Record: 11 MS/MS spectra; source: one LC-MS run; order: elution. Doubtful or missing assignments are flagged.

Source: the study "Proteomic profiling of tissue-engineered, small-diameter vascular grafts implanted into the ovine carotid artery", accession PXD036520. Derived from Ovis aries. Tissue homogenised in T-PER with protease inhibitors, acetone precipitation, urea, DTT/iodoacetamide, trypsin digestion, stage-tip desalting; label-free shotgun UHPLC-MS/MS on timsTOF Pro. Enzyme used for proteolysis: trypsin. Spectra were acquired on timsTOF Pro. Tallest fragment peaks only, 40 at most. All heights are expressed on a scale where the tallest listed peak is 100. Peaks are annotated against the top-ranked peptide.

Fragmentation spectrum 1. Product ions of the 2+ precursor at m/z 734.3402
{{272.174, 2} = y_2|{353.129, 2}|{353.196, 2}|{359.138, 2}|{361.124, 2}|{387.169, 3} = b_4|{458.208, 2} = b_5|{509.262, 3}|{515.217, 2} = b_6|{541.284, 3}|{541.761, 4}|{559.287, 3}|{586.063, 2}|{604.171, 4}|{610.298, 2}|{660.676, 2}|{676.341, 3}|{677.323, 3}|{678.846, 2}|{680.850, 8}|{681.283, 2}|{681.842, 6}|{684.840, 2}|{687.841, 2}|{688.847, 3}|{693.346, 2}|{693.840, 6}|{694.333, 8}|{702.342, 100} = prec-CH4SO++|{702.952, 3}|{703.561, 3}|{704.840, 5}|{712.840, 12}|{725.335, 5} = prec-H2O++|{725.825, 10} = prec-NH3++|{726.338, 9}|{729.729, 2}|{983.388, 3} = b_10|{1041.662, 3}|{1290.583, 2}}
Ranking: {"[+43.0058]-GASQAGM[+15.9949]TGYGRPR": "35%", "something else": "65%"}

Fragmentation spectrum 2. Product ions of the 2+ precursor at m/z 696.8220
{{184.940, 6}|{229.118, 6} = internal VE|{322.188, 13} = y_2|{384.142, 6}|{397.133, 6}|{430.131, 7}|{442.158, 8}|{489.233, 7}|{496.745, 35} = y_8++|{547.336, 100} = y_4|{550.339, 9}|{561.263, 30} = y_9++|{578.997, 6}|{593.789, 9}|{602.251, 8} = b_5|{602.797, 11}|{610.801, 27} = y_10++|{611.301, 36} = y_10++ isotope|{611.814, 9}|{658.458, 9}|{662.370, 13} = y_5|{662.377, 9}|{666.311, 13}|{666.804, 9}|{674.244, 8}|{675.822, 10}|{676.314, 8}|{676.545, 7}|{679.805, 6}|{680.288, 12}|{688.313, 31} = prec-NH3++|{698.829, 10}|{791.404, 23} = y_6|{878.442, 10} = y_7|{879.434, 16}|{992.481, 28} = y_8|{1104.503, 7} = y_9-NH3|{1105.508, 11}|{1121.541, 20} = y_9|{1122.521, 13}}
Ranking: {"[+43.0058]-EVENSEDPKFR": "90%"}

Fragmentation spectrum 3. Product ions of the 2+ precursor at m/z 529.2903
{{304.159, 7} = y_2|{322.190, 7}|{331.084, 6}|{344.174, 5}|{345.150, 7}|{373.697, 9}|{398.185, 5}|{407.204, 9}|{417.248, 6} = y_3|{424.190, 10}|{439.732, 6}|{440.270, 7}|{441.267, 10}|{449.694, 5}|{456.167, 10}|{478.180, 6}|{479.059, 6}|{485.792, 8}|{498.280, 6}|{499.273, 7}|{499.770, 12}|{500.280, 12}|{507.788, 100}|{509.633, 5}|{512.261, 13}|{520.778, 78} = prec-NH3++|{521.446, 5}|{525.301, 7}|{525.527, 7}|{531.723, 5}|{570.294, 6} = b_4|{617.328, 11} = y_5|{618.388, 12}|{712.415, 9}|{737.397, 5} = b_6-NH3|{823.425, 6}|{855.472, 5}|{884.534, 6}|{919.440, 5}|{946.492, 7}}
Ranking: {"[+43.0058]-RLQEALER": "35%", "something else": "65%"}

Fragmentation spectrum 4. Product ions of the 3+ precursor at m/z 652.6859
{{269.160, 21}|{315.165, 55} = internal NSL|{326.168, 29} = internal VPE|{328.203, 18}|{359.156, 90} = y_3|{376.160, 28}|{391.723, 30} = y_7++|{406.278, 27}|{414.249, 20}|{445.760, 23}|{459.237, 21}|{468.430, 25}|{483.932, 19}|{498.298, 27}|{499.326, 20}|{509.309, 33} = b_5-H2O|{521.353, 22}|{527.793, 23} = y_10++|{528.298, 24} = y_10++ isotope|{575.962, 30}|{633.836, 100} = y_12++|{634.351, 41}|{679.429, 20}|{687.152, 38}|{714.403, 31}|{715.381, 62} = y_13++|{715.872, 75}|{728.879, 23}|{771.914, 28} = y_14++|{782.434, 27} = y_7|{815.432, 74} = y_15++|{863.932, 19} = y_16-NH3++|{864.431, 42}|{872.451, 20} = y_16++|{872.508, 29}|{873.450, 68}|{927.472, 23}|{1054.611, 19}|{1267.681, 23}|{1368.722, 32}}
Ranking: {"LVNSLYPDGSKPVKVPEN": "90%"}

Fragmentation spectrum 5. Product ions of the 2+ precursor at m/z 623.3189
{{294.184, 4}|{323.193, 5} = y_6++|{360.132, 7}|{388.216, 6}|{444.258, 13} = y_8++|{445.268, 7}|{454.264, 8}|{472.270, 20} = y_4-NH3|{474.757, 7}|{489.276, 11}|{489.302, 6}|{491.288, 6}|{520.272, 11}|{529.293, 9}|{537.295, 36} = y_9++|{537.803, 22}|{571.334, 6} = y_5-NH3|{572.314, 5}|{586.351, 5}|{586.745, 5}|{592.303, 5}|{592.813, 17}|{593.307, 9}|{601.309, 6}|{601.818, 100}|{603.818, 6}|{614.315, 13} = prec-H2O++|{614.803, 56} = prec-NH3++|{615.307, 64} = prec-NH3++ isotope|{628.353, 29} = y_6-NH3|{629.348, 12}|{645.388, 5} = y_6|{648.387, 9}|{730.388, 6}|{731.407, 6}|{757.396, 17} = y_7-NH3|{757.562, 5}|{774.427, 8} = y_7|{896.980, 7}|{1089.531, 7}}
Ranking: {"[+43.0058]-EWIEGVTGRR": "40%", "something else": "60%"}

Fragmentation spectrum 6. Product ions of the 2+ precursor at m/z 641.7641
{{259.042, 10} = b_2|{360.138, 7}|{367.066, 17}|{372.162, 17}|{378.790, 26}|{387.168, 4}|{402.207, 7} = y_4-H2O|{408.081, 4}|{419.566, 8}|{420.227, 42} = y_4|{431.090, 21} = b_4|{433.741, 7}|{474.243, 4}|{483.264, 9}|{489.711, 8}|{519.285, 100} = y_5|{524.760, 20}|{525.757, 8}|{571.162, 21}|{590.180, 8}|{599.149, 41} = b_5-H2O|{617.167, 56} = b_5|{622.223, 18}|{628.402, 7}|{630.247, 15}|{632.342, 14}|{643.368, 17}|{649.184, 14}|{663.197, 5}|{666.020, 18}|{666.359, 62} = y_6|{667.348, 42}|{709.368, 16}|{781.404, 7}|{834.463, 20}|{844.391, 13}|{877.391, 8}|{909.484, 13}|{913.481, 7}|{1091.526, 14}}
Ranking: {"C[+39.9949]DDGWFVGTSR": "65%", "something else": "35%"}

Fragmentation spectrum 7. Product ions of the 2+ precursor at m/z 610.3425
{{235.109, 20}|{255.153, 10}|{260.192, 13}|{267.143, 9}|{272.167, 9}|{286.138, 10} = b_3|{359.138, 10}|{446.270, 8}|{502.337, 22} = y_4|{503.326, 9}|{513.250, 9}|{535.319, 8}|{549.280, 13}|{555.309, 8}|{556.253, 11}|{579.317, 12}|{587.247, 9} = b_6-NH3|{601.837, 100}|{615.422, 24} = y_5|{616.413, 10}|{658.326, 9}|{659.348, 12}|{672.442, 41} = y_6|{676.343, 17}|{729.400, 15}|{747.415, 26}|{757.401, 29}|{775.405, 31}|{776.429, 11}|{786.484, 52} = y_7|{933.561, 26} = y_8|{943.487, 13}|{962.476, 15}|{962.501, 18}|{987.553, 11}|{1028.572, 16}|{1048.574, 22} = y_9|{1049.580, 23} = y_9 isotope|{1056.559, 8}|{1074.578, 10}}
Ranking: {"AVDFNGILTIR selected as M+1": "90%"}

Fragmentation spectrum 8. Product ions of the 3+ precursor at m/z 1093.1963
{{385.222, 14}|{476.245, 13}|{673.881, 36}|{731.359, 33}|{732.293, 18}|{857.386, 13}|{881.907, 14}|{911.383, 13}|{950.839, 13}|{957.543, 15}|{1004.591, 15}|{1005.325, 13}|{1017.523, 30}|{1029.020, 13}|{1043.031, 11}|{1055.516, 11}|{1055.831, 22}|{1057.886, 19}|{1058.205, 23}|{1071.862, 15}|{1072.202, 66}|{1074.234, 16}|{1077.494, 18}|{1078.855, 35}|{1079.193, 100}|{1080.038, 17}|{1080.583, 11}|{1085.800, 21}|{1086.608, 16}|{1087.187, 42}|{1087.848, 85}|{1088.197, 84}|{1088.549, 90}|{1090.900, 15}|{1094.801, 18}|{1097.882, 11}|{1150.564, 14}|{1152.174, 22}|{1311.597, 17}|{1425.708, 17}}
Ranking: unidentified

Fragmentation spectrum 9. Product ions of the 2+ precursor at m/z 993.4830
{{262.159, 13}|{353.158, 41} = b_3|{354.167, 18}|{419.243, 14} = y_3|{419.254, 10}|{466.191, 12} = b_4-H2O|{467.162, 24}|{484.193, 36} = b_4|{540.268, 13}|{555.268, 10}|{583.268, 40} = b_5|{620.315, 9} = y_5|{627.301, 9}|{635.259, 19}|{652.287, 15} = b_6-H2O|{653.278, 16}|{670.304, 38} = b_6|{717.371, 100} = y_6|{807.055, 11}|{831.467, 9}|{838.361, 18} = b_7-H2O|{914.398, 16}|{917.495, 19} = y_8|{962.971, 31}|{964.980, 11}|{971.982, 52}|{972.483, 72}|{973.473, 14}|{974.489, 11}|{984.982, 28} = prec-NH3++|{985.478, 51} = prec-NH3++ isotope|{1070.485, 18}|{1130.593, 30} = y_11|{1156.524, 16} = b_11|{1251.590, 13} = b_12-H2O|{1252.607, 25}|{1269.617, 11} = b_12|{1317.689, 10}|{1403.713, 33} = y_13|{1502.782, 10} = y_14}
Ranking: {"[+43.0058]-HTAMVSWGGVSIPNSPFR": "80%", "something else": "20%"}

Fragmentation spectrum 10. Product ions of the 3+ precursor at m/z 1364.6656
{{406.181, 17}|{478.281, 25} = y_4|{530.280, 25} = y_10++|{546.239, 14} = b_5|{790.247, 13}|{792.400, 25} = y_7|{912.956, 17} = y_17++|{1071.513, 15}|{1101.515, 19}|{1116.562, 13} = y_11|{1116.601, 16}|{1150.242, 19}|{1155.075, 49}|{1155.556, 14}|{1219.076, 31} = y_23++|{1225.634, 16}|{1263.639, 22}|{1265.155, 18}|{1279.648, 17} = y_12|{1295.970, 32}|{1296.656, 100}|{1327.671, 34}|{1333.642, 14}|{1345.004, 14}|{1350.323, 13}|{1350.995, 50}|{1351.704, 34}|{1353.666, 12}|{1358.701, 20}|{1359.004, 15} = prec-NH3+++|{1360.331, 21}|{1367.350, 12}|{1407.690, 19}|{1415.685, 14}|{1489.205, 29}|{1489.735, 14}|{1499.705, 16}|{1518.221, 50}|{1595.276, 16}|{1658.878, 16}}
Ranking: {"[+43.0058]-YGGQPVPNFPSKLQVEPAVDTSGIQC[+57.0215]YGPGIEGQGVFR": "35%", "something else": "65%"}

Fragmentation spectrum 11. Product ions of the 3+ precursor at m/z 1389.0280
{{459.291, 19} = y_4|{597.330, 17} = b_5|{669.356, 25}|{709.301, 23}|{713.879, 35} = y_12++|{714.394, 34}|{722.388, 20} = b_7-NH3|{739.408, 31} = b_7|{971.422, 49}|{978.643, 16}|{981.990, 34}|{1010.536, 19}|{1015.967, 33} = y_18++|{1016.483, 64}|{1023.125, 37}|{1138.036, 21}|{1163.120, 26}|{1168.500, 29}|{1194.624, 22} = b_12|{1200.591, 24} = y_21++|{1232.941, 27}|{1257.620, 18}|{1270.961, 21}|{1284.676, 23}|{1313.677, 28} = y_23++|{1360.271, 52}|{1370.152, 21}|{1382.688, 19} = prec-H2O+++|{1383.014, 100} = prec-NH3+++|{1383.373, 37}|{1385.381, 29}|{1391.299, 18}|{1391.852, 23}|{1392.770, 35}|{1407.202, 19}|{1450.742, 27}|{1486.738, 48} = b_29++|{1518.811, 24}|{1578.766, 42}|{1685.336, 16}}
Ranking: {"QNLLQAAGNVGQASGELLQQIGESDTDPHFQDVLMQLAK selected as M+1": "20%", "QNLLQAAGNVGQASGELLQQ[+0.9840]IGESDTDPHFQDVLMQLAK": "15%", "QNLLQAAGNVGQASGELLQ[+0.9840]QIGESDTDPHFQDVLMQLAK": "15%", "something else": "50%"}